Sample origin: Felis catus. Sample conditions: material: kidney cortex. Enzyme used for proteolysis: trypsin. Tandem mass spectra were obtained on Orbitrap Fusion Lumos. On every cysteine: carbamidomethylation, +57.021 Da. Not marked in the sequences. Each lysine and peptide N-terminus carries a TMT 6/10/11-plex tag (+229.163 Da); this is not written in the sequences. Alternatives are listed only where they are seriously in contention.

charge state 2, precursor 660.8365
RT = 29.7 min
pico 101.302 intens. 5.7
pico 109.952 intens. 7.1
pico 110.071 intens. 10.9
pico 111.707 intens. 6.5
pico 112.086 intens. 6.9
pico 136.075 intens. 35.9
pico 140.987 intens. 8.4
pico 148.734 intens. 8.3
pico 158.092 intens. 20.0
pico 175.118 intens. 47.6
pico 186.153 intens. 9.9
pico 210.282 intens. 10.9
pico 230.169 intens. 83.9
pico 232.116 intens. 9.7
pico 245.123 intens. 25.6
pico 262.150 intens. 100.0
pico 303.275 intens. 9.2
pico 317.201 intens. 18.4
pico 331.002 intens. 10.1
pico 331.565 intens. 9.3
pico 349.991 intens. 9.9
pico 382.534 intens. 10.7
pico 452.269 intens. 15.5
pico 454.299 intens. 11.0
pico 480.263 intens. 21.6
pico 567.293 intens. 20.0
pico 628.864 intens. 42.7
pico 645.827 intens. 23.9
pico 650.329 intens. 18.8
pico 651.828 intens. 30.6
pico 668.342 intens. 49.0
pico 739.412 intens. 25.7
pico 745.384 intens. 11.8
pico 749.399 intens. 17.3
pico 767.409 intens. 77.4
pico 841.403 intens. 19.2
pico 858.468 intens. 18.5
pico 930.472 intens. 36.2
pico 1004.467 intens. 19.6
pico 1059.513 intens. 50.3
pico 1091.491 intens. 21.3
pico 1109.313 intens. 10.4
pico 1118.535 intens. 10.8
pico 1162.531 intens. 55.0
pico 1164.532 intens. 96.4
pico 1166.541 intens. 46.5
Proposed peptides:
#1 SYSTVYESR | 99%
Precursor error: +1.8 ppm
Share of listed intensity explained: 61%
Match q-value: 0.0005
Protein: Amino acid transporter (SLC1A5, M3W4L0)
Residues: 204-212
Precursor neutral mass: 1319.658 Da
Order not shown by the fragments: none
Annotated peaks: 175.118 y1; 262.150 y2; 841.403 y7; 1004.467 y8; 317.201 b1; 480.263 b2; 567.293 b3; 668.342 b4; 767.409 b5; 930.472 b6; 1059.513 b7; 158.092 y1-NH3; 245.123 y2-NH3; 650.329 b4-H2O; 749.399 b5-H2O; 452.269 a2; 739.412 a5; 651.828 precursor-H2O 2+; 112.086 imm R-NH3; 136.075 imm Y; 230.169 intact tag